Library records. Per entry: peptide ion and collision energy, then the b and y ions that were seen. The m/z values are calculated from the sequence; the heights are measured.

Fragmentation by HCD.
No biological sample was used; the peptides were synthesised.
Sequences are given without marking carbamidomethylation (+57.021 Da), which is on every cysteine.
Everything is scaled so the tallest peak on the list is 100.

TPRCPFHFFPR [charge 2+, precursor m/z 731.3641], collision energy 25
632.314/100 y9^2+
680.840/41 y10^2+
1107.519/37 y8
947.489/35 y7
1190.556/26 b9
595.782/25 b9^2+
272.172/25 y2
175.119/21 y1
522.248/21 b8^2+
1043.488/19 b8
515.240/17 b4
355.209/14 b3
448.713/12 b7^2+

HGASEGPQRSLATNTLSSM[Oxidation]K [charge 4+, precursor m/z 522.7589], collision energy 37
468.212/100 y4
596.297/94 b12^2+
560.778/57 b11^2+
703.842/44 b14^2+
504.236/42 b10^2+
147.113/39 y1
195.088/38 b2
646.821/32 b13^2+
581.296/29 y5
381.180/23 y3
539.221/19 b6
482.199/18 b5
294.148/16 y2
266.125/15 b3
460.720/11 b9^2+
682.344/9 y6
897.435/8 y8
754.366/8 b15^2+

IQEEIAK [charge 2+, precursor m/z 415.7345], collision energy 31
589.319/100 y5
717.378/88 y6
218.150/85 y2
331.234/44 y3
147.113/38 y1
460.277/30 y4
242.150/29 b2
500.235/17 b4
371.193/4 b3
359.193/2 y6^2+
613.319/1 b5

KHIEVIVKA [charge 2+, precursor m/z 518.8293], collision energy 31
819.509/100 b7
218.150/83 y2
454.782/73 y8^2+
720.440/69 b6
771.497/52 y7
607.356/42 b5
266.161/36 b2
317.218/32 y3
908.556/27 y8
379.245/18 b3
658.413/17 y6

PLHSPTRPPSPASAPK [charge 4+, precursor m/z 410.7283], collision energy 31
535.791/100 b10^2+
244.166/95 y2
402.235/49 y4
473.272/44 y5
285.666/43 y6^2+
348.203/42 b3
603.336/38 y12^2+
570.325/29 y6
357.530/22 b10^3+
147.113/21 y1
443.748/17 b8^2+
402.559/16 y12^3+
435.235/15 b4
296.168/15 b8^3+
554.809/14 y11^2+
315.203/12 y3
646.852/9 y13^2+
218.121/8 b4^2+
477.256/7 y14^3+
663.352/6 b13^2+
504.285/5 y10^2+
174.605/5 b3^2+
395.222/4 b7^2+
431.570/4 y13^3+
211.144/3 b2
328.519/3 b9^3+

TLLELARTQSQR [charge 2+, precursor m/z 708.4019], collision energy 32
215.139/100 b2
175.119/69 y1
480.273/67 y8^2+
619.316/34 y5
1241.685/31 b11
457.266/27 b4
328.223/27 b3
1026.594/12 b9
797.488/12 b7
518.268/11 y4
601.336/11 y10^2+
390.210/9 y3
1113.626/8 b10
303.178/8 y2
657.878/7 y11^2+
570.350/7 b5
544.794/6 y9^2+
898.536/5 b8
388.212/4 y6^2+
423.731/4 y7^2+
846.454/4 y7
1088.581/4 y9
641.387/3 b6
959.538/3 y8
621.346/3 b11^2+
1201.665/3 y10

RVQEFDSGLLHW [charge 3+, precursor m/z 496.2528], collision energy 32
513.278/100 b4
342.156/55 y2
384.235/40 b3
205.097/30 y1
775.373/30 b6
625.346/19 y5
712.378/17 y6
256.177/16 b2
455.240/16 y3
827.405/14 y7
660.346/13 b5
568.324/11 y4
919.427/8 b8

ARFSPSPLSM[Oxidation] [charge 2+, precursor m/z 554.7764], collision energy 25
856.468/100 b8
253.085/100 y2
646.331/67 b6
463.222/48 y4
943.500/45 b9
166.053/44 y1
462.246/13 b4
372.195/9 b7^2+
472.253/8 b9^2+
428.737/4 b8^2+
366.169/2 y3
228.146/2 b2
550.254/2 y5
881.407/2 y8
375.214/1 b3
734.339/1 y7
559.299/1 b5
743.383/1 b7
323.669/1 b6^2+

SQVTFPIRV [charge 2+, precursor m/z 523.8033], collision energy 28
216.098/100 b2
732.440/72 y6
831.509/60 y7
484.324/38 y4
631.393/26 y5
315.166/17 b3
416.214/5 b4
274.187/2 y2
316.200/1 y5^2+
563.282/1 b5
387.271/1 y3
465.264/1 b8^2+
242.666/1 y4^2+
480.287/1 y8^2+
366.724/1 y6^2+
118.086/1 y1
929.520/1 b8
959.567/1 y8

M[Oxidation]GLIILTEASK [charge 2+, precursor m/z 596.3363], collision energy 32
318.148/100 b3
874.524/84 y8
761.440/76 y7
205.064/51 b2
648.356/46 y6
535.272/27 y5
431.232/16 b4
305.182/14 y3
1044.630/10 y10
987.608/10 y9
434.225/9 y4
234.145/9 y2
544.316/4 b5
147.113/3 y1
657.400/1 b6

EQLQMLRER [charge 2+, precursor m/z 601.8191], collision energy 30
537.298/100 y8^2+
175.119/84 y1
1028.519/41 b8
258.108/38 b2
473.269/20 y7^2+
304.162/17 y2
832.446/16 y6
704.387/12 y5
945.530/11 y7
899.477/8 b7
371.193/8 b3
416.727/7 y6^2+
573.347/4 y4
460.263/3 y3
499.251/3 b4

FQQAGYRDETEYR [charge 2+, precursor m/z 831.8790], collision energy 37
338.182/100 y2
276.134/51 b2
175.119/47 y1
697.315/36 y5
1325.576/33 b11
966.443/21 b8
568.273/15 y4
812.342/15 y6
404.193/12 b3
694.315/7 y11^2+
1196.533/7 b10
1095.485/7 b9
467.225/6 y3
630.286/5 y10^2+
758.345/5 y12^2+
475.230/4 b4
594.768/4 y9^2+